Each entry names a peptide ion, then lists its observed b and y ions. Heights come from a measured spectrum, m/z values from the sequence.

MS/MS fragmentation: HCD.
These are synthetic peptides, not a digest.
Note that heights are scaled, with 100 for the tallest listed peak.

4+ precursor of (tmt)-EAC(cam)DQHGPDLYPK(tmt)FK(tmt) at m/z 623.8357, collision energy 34
359.213 <10> b(1)
376.276 <11> y(1)
430.250 <9> b(2)
440.805 <2> y(3)^2
485.716 <42> b(6)^2
489.331 <100> y(4)^2
508.306 <1> y(9)^3
514.227 <43> b(7)^2
523.344 <8> y(2)
553.992 <22> y(10)^3
562.753 <2> b(8)^2
570.863 <35> y(5)^2
590.281 <10> b(3)
596.678 <5> y(11)^3
620.267 <22> b(9)^2
627.405 <49> y(6)^2
657.333 <2> b(13)^3
676.809 <7> b(10)^2
684.918 <11> y(7)^2
705.307 <78> b(4)
712.043 <2> y(14)^3
733.445 <71> y(8)^2
758.340 <3> b(11)^2
761.955 <94> y(9)^2
830.485 <5> y(10)^2
833.366 <56> b(5)
880.602 <2> y(3)
970.425 <4> b(6)
977.655 <17> y(4)
1027.446 <1> b(7)
1140.718 <2> y(5)
1368.829 <1> y(7)

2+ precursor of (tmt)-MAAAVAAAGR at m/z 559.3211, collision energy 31
175.119 <100> y(1)
232.140 <8> y(2)
361.211 <29> b(1)
432.248 <14> b(2)
503.285 <15> b(3)
544.320 <12> y(6)
574.322 <35> b(4)
615.357 <10> y(7)
673.390 <35> b(5)
686.394 <22> y(8)
744.428 <37> b(6)
757.432 <71> y(9)
815.465 <30> b(7)
886.502 <21> b(8)
943.523 <36> b(9)

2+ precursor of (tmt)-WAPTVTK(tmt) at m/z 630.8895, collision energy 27
376.276 <18> y(1)
387.750 <2> y(5)^2
416.250 <56> b(1)
423.268 <2> y(6)^2
477.323 <22> y(2)
487.287 <67> b(2)
576.392 <10> y(3)
584.339 <1> b(3)
677.440 <7> y(4)
685.387 <6> b(4)
774.492 <100> y(5)
784.456 <8> b(5)
845.529 <48> y(6)
885.503 <4> b(6)

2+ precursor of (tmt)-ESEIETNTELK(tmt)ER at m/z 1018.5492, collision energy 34
175.119 <49> y(1)
304.162 <10> y(2)
359.213 <71> b(1)
446.245 <26> b(2)
575.287 <100> b(3)
610.346 <14> y(8)^2
661.419 <12> y(3)
674.867 <5> y(9)^2
688.371 <46> b(4)
731.409 <14> y(10)^2
774.503 <48> y(4)
795.930 <3> y(11)^2
817.414 <61> b(5)
839.446 <35> y(12)^2
866.972 <11> b(11)^2
903.546 <8> y(5)
918.462 <13> b(6)
931.493 <36> b(12)^2
1004.594 <14> y(6)
1032.505 <10> b(7)
1118.637 <15> y(7)
1133.552 <4> b(8)
1219.684 <34> y(8)
1262.595 <14> b(9)
1348.727 <28> y(9)
1375.679 <3> b(10)
1461.811 <15> y(10)
1590.854 <3> y(11)
1677.886 <11> y(12)
1861.979 <7> b(12)

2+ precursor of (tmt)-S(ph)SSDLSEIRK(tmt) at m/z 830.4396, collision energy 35
376.276 <100> y(1)
397.169 <12> b(1)
487.813 <48> y(6)^2
532.377 <10> y(2)
545.327 <20> y(7)^2
588.843 <11> y(8)^2
632.359 <22> y(9)^2
645.461 <61> y(3)
686.260 <14> b(4)
861.536 <14> y(5)
974.620 <62> y(6)
1176.679 <7> y(8)
1263.711 <11> y(9)

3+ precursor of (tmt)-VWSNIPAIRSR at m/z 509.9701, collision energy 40
175.119 <21> y(1)
262.151 <13> y(2)
266.172 <2> y(4)^2
301.690 <2> y(5)^2
329.239 <54> b(1)
350.217 <46> y(6)^2
406.759 <4> y(7)^2
418.252 <3> y(3)
463.780 <2> y(8)^2
507.296 <6> y(9)^2
515.318 <40> b(2)
531.336 <4> y(4)
600.336 <17> y(10)^2
602.350 <69> b(3)
633.880 <1> b(9)^2
677.396 <3> b(10)^2
699.426 <67> y(6)
716.393 <100> b(4)
812.510 <3> y(7)
829.477 <9> b(5)
926.553 <3> y(8)
997.567 <8> b(7)
1013.585 <6> y(9)
1199.664 <2> y(10)